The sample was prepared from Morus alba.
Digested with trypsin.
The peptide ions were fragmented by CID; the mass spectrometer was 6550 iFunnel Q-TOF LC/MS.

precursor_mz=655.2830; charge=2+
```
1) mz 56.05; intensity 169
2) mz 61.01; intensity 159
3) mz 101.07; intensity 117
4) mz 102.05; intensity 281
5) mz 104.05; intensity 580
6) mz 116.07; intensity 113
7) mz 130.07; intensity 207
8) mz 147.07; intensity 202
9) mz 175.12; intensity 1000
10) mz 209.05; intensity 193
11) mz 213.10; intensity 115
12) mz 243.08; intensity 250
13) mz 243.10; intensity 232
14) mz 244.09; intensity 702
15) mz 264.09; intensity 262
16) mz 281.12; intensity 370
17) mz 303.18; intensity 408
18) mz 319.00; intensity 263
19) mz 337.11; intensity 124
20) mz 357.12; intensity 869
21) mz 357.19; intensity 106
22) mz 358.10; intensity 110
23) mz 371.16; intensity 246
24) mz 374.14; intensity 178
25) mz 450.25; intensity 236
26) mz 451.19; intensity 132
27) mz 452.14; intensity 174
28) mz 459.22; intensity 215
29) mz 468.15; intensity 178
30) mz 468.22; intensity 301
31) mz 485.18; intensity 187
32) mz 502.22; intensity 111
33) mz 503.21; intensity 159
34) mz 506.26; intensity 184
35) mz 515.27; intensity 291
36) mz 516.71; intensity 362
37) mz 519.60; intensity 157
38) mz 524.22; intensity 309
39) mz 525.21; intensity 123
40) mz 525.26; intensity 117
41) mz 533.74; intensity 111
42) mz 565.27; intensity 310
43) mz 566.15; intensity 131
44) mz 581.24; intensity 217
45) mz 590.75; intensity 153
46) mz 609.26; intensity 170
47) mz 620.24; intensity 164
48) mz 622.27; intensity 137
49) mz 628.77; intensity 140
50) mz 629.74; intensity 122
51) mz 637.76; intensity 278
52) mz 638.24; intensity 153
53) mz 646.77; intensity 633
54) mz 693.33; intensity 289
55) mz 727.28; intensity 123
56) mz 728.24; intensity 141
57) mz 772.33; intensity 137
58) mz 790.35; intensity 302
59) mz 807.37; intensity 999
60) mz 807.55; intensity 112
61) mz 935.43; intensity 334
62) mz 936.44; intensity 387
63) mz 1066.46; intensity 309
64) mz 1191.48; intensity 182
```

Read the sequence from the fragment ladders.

The neutral mass of the precursor (m/z 655.2830, 2+) is 1308.551 Da.

y-ion series, C-terminus onward, starting at 19.018 (water plus a proton):
y1 175.12: +156.10 = R
y2 303.18: +128.06 = Q
y3 450.25: +147.07 = F
y4 565.27: +115.02 = D
y5 693.33: +128.06 = Q
y6 807.37: +114.04 = N
y7 935.43: +128.06 = Q
y8 1066.46: +131.03 = M
From the last y ion to the intact peptide (MH+): 243.10 = perhaps D + Q, or E + N, or G + W (order unknown)

That gives <243.10>MQNQDFQR; these steps do not settle the rest.

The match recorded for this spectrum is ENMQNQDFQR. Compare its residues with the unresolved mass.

243.10 Da is EN, whose residues add up to 243.086.
Peptide mass: 1308.552 Da (calculated).

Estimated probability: 99%
Annotated peaks:
mz,ion
175.12,y1+
303.18,y2+
450.25,y3+
565.27,y4+
693.33,y5+
807.37,y6+
935.43,y7+
468.22,y7++
1066.46,y8+
533.74,y8++
590.75,y9++
244.09,b2+
790.35,y6-NH3+
459.22,y7-H2O++
357.12,b3-H2O+
485.18,b4-H2O+
727.28,b6-H2O+
102.05,a1+
646.77,precursor-NH3++
101.07,imm(Q)
104.05,imm(M)
936.44,y7+ iso1